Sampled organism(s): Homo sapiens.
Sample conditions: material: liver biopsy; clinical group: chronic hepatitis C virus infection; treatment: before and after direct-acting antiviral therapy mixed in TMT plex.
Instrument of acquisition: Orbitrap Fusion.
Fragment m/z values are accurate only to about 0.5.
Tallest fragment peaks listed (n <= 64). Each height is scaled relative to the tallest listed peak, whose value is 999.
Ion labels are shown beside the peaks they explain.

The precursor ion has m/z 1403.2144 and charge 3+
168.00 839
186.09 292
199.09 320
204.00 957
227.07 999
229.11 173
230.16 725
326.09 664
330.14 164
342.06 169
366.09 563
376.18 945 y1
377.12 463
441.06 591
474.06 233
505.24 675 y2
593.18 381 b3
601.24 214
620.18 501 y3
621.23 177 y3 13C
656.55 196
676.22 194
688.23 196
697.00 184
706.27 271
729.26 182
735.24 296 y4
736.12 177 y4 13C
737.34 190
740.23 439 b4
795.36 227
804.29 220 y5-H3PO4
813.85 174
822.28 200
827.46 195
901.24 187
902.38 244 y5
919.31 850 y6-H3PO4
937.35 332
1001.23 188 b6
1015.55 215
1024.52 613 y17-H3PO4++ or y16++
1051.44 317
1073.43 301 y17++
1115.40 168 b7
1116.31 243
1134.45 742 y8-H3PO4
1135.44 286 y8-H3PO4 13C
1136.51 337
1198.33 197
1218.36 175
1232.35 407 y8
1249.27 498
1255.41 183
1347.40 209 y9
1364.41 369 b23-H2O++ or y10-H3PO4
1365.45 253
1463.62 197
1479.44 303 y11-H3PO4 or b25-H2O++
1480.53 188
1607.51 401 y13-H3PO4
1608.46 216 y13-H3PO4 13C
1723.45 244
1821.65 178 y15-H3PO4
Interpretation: (+229.16)-FSEM(+15.99)M(+15.99)NNM(+15.99)GGDEDVDLPEVDGADDDSQDS(+79.97)DDEK(+229.16)
Match probability: 85%
Could also be: (+229.16)-FSEM(+15.99)M(+15.99)NNM(+15.99)GGDEDVDLPEVDGADDDS(+79.97)QDSDDEK(+229.16) (10%)
The site of the modification is ambiguous.
Chemical formula: C158[13C]8H254N39[15N]2O78PS3 | Theoretical neutral mass: 4206.6278 Da | Mass error: -1.5 ppm | Protein: Prostaglandin E synthase 3 (PTGES3, Q15185) | Position in protein: 123-155 | Species: Homo sapiens | Precursor neutral mass: 4206.621 Da